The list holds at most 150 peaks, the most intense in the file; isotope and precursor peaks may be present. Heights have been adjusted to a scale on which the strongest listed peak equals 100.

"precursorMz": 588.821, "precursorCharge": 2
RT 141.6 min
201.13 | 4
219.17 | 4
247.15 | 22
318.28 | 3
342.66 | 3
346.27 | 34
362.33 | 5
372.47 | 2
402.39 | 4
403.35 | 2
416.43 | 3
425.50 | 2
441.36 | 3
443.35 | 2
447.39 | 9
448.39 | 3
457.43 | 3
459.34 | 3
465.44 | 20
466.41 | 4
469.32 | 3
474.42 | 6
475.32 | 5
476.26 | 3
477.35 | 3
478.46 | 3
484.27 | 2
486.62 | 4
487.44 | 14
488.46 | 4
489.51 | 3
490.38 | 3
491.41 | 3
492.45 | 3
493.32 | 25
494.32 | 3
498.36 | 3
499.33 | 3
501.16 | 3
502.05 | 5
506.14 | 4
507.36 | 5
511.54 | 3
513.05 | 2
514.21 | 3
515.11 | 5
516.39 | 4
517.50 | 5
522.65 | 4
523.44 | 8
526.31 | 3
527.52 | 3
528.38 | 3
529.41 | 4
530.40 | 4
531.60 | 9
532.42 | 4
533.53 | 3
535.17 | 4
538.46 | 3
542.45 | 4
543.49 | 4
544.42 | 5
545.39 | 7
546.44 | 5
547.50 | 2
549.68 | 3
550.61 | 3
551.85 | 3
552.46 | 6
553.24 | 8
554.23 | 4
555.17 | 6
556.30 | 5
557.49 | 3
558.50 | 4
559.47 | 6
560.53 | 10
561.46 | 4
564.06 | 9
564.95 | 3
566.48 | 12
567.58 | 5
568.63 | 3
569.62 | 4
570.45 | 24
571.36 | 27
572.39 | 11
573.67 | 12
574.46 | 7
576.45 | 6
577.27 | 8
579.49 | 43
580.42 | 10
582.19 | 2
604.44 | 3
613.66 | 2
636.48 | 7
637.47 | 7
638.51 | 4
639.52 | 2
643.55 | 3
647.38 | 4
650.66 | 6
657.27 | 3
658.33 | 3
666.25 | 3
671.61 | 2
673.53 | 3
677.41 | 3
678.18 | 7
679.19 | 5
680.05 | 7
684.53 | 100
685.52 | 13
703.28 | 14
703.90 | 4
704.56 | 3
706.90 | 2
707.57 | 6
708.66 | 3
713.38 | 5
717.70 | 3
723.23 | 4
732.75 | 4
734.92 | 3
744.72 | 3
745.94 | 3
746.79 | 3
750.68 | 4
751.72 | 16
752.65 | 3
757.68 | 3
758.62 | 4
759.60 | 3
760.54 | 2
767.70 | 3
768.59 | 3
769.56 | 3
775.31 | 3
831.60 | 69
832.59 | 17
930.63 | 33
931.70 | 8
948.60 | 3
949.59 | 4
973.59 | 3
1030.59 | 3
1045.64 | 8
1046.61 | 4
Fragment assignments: 684.53 [y6] | 831.60 [y7 +F] | 930.63 [y8 +V] | 1045.64 [y9 +D] | 247.15 [b2 +MD] | 346.27 [b3 +V] | 493.32 [b4 +F] | 1030.59 [b9] | 570.45 [y5-NH3] | 219.17 [a2] | 318.28 [a3] | 579.49 [p-H2O^2] | 494.32 [b4 13C] | 685.52 [y6 13C] | 832.59 [y7 13C] | 931.70 [y8 13C] | 1046.61 [y9 13C]
Possible identities:
1. MDVFPVDLLK 0.99
Modifications: none | Formula: C55H89N11O15S | Theoretical neutral mass: 1175.6260 Da | Share of listed intensity explained: 40% | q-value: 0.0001 | Observed mass: 1175.627 Da | Order not shown by the fragments: P5-L9

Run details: Organism(s): Magallana gigas. The protease here was trypsin. Fragmentation type: CID. The fragment scans are low resolution (about ±0.5 m/z).